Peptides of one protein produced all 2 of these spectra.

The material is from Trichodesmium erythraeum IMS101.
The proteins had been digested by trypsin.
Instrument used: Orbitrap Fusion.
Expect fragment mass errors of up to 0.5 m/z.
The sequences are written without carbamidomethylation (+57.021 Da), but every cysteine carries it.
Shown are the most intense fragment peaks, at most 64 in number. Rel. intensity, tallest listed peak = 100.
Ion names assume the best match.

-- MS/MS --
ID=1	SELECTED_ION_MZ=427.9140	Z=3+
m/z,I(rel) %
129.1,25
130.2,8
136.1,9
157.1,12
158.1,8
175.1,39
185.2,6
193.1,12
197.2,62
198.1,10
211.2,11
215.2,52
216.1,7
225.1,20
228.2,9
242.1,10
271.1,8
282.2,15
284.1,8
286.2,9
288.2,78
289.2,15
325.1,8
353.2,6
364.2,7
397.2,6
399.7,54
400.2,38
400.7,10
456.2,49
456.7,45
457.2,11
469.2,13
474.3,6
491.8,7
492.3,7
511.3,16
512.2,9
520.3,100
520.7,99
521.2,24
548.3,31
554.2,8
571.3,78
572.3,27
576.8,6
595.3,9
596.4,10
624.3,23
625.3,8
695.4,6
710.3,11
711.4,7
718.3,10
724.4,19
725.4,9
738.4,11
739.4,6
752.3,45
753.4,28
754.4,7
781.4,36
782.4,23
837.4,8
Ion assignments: y10(2+) = 520.3 | y2 = 288.2 | y5 = 571.3 | y7(2+) = 399.7 | a2 = 215.2 | y8(2+) = 456.2 | y1 = 175.1 | y5 isotope = 572.3 | b2-18 = 225.1 | b3-18 = 282.2 | y1-18 = 157.1 | y5(2+) = 286.2 | b11(2+) or y5-17 = 554.2 | y2-17 = 271.1 | y9(2+) = 491.8 | y6(2+) = 364.2 | y11(2+) = 576.8 | y4 = 474.3 | b4-18 = 353.2
Proposed sequence: EIGAIARPGEIR
Reliability: 0.99

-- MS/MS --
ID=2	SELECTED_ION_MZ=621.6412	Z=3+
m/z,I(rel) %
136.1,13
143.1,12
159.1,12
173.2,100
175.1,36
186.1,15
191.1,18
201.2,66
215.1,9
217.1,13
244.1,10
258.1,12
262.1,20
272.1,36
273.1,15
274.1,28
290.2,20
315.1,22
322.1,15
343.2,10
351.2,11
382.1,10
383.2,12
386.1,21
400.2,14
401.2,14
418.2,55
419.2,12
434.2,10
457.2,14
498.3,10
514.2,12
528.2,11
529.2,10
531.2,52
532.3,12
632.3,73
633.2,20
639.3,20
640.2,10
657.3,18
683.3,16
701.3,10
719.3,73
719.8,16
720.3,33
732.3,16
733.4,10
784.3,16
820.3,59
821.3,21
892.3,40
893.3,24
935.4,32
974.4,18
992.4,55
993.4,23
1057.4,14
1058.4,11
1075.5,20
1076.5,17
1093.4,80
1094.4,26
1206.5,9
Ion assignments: a2 = 173.2 | y10 = 1093.4 | y5 = 632.3 | y6 = 719.3 | b2 = 201.2 | y7 = 820.3 | y9 = 992.4 | y3 = 418.2 | y4 = 531.2 | b3 = 272.1 | y1 = 175.1 | y8 = 935.4 | y10 isotope = 1094.4 | y9 isotope = 993.4 | a4 = 315.1 | y7 isotope = 821.3 | y5 isotope = 633.2 | b7-18 = 639.3 | y2 = 290.2 | y10-18 = 1075.5 | b7 = 657.3 | y9-18 = 974.4 | y10-18 isotope = 1076.5 | y13(2+) = 732.3 | y3-17 = 401.2 | b5 = 400.2 | y4 isotope = 532.3 | y3 isotope = 419.2 | y4-17 = 514.2 | b6 = 528.2 | a3 = 244.1 | y6-18 = 701.3 | b4 = 343.2 | y11 = 1206.5
Proposed sequence: SLAAGQEITGDTSTLQDR
Reliability: 0.99

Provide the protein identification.
Acetyl-coenzyme A synthetase (acsA, Q112I3).

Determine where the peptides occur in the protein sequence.
EIGAIARPGEIR (597-608), SLAAGQEITGDTSTLQDR (628-645).

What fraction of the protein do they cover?
30 of the 655 residues, or 5%.